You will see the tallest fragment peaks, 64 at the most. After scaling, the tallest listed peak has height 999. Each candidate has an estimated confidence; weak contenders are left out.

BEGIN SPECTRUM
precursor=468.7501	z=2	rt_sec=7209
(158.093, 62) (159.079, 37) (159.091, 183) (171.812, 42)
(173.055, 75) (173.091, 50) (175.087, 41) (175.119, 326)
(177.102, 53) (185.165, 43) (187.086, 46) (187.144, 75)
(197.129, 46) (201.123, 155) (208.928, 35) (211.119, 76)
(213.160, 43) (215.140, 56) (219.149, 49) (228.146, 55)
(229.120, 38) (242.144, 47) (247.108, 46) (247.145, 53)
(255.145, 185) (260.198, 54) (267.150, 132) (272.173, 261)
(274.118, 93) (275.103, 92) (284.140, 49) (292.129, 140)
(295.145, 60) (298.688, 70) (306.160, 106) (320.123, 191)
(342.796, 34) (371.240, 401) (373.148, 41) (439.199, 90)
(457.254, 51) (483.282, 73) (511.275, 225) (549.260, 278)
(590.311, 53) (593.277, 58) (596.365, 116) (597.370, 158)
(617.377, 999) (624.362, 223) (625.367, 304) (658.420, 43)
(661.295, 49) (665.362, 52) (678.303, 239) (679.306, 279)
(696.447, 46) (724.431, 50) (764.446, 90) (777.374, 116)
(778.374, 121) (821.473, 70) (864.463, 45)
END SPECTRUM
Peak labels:
y1 +R: 175.119
y2 +P: 272.173
y3 +V: 371.240
y5 +FV: 617.377
y6 +F: 764.446
y7 +G: 821.473
b2 +DG: 173.055
b3 +F: 320.123
y1-NH3: 158.093
y2-NH3: 255.145
a3: 292.129
Sequence: DGFFVVPR
Confidence: very strong
PTMs: none
Precursor error: -0.9 ppm
Intensity explained: 38%
Backbone bonds with an ion: 6 of 7
Species: Aquifex aeolicus

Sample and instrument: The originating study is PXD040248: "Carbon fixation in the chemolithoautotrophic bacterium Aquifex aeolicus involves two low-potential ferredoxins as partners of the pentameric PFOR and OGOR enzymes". This one is from Aquifex aeolicus. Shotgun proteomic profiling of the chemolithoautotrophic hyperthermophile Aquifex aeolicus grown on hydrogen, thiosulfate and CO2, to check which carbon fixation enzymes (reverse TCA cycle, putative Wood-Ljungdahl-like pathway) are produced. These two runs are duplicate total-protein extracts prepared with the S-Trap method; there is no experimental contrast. Proteins were subjected to digestion with trypsin. The instrument in this experiment was Q Exactive; ions were fragmented by HCD.